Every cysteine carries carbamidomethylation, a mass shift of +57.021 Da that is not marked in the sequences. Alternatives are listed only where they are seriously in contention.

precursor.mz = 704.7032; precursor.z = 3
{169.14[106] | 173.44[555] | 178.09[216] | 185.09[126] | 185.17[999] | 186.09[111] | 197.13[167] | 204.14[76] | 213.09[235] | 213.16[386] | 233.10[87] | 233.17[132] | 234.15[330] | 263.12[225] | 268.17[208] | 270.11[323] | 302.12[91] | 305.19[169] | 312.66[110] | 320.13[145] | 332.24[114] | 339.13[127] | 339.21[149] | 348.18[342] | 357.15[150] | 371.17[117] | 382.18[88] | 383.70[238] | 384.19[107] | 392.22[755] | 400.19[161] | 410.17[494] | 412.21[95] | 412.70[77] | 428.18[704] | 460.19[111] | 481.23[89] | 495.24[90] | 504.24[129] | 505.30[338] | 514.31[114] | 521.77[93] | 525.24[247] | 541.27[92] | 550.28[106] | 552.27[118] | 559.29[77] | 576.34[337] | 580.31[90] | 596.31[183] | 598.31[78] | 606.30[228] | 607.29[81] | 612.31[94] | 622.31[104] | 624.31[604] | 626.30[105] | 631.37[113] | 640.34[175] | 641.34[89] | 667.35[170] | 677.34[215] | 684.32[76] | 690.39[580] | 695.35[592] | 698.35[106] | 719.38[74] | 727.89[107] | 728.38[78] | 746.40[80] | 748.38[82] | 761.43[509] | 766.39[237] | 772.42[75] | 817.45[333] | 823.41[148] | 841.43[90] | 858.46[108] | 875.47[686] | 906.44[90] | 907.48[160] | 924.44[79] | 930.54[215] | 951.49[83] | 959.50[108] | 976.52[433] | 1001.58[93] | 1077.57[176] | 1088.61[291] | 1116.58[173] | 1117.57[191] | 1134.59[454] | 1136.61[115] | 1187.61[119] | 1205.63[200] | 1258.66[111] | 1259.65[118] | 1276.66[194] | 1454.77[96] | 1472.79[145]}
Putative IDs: {"IVPDGSAPVAAGTTNANAISASK": 0.99}
Elemental formula: C89H150N26O33; Calculated monoisotopic mass: 2111.0859 Da; Precursor mass error: +0.9 ppm; Intensity explained: 50%; Taxon: Fusobacterium nucleatum
Annotation: a2 at 185.17, b2 at 213.16, y2 at 234.15, internal APV at 268.17, internal PDG at 270.11, y3 at 305.19, internal APVA at 339.21, internal NANA at 371.17, y4 at 392.22, internal PDGSA at 428.18, y5 at 505.30, internal PDGSAP at 525.24, y12-NH3^2 at 559.29, y6 at 576.34, b7 at 640.34, y7 at 690.39, b8-H2O at 719.38, y16-H2O^2 at 727.89, y16-NH3^2 at 728.38, y8 at 761.43, y17^2 at 772.42, y9-NH3 at 858.46, y9 at 875.47, y10-NH3 at 959.50, y10 at 976.52, y11 at 1077.57, y12-H2O at 1116.58, y12-NH3 at 1117.57, y12 at 1134.59, b13 at 1136.61, y13-H2O at 1187.61, y13 at 1205.63, y14-H2O at 1258.66, y14-NH3 at 1259.65, y14 at 1276.66, y16-H2O at 1454.77, y16 at 1472.79

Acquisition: The sample originates from Fusobacterium nucleatum subsp. nucleatum ATCC 23726. Conditions of this sample: strain: ATCC 23726. Enzymatic digestion was performed using trypsin. Measured on Orbitrap Fusion (HCD).